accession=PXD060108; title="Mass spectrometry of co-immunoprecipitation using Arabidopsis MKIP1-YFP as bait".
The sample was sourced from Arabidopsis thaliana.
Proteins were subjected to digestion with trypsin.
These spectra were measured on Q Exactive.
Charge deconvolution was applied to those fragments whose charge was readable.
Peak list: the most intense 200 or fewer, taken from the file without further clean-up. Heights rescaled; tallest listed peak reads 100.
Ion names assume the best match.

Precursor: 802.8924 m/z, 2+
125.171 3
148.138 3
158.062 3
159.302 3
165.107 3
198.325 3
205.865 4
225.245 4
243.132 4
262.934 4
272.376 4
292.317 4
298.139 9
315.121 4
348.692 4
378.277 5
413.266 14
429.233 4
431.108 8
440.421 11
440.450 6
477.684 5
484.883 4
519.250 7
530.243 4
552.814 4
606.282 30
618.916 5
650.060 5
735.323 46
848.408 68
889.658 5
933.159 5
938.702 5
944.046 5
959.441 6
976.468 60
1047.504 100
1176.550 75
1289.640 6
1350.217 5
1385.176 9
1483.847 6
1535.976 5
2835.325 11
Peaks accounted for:
519.250,y4+
606.282,y5+
735.323,y6+
848.408,y7+
976.468,y8+
1047.504,y9+
1176.550,y10+
1289.640,y11+
429.233,b4+
959.441,y8-NH3+
298.139,b3-H2O+
243.132,EL internal
Proposed peptide: VSELEAQLESSEQR
Reliability: 99%
Not ruled out: -
PTMs: none
Calculated mass: 1603.7689 Da
Precursor error: +0.8 ppm
Explained intensity: 71%
Bonds covered: 8 of 13
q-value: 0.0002
Stretches of unproven order: V1-E3, S11-R14